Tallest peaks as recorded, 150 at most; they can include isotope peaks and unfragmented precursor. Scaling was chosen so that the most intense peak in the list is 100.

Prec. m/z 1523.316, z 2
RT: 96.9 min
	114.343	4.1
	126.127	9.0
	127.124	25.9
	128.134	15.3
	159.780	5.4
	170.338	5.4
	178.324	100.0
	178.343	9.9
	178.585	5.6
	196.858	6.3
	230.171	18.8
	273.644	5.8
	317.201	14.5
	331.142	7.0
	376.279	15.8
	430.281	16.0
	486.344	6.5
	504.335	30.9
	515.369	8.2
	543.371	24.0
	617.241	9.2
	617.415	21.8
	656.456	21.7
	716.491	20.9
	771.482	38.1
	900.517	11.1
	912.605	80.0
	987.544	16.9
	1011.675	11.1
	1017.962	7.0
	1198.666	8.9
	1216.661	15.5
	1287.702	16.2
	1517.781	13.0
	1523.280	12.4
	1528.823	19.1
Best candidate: [+229.1629]-SILIDESTQATEPEC[+57.0215]MVPVVLGAK[+229.1629]
ID confidence: very strong, 99%
Modified residues: a TMT 6/10/11-plex tag on the N-terminus, carbamidomethylation on C15 and a TMT 6/10/11-plex tag on K24
Formula: C127[13C]8H227N29[15N]2O43S2
Monoisotopic mass: 3044.6180 Da
Explained intensity: 73%
Bond coverage: 16 of 23
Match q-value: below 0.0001
From protein: Regulator of nonsense transcripts 1 (UPF1, Q92900)
Taxon: Homo sapiens
Observed mass: 3044.617 Da
Labelled peaks: 376.279 y1 +K[+229.1629], 504.335 y3 +GA, 617.415 y4 +L, 716.491 y5 +V, 912.605 y7 +PV, 1011.675 y8 +V, 1528.823 y12, 317.201 b1 +[+229.1629]-S, 430.281 b2 +I, 543.371 b3 +L, 656.456 b4 +I, 771.482 b5 +D, 900.517 b6 +E, 987.544 b7 +S, 1216.661 b9 +TQ, 1287.702 b10 +A, 1517.781 b12 +TE, 1198.666 b9-H2O, 515.369 a3, 617.241 internal PEC[+57.0215]MV, 230.171 intact tag, 126.127 reporter ion, 127.124 reporter ion, 128.134 reporter ion

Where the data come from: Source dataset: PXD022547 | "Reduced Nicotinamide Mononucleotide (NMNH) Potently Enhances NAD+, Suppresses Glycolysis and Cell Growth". The sample comes from Homo sapiens. Protease: trypsin. Acquired on Orbitrap Fusion Lumos with HCD.